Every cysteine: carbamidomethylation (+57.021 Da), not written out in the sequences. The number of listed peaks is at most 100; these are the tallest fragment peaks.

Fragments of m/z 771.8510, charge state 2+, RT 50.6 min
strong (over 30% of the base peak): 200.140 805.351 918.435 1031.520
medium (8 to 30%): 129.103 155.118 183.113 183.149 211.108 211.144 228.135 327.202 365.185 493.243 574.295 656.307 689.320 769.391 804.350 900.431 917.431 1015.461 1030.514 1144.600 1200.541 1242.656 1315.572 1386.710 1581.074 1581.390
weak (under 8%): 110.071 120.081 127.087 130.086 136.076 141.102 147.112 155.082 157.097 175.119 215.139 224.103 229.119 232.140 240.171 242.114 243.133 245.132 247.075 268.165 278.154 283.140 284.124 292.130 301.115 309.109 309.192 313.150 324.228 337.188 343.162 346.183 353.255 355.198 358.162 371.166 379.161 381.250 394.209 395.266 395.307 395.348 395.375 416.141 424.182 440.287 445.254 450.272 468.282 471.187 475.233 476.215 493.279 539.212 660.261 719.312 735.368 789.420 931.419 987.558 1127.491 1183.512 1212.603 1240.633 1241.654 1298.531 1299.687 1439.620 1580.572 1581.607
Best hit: NLDGQDMLYQSMK
Chance of being right: 0.99
Could also be: none
PTMs: none | Molecular formula: C64H103N17O23S2 | Calculated mass: 1541.6854 Da | Mass error: +1.3 ppm | Cleavages seen: 10 of 12 | Protein match: AP complex subunit beta (A0A3Q0KED0) | Species: Schistosoma mansoni | Precursor neutral mass: 1541.687 Da | Order not shown by the fragments: N1-L2, G4-Q5
Matched peaks:
  129.103 y1-H2O
  130.086 y1-NH3
  136.076 imm(Y)
  147.112 y1
  200.140 a2
  211.108 b2-NH3
  228.135 b2
  278.154 y2
  301.115 internal-DGQ
  343.162 b3
  365.185 y3
  379.161 internal-YQS
  416.141 internal-DGQD
  475.233 y4-H2O
  476.215 y4-NH3
  493.243 y4
  656.307 y5
  769.391 y6
  900.431 y7
  1015.461 y8
  1183.512 y10-NH3
  1200.541 y10
  1298.531 y11-NH3
  1315.572 y11

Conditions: Species: Schistosoma mansoni. Conditions of this sample: material: esophageal fragment; time: adult, 45 days after mouse infection. Peptides were generated by digestion with trypsin.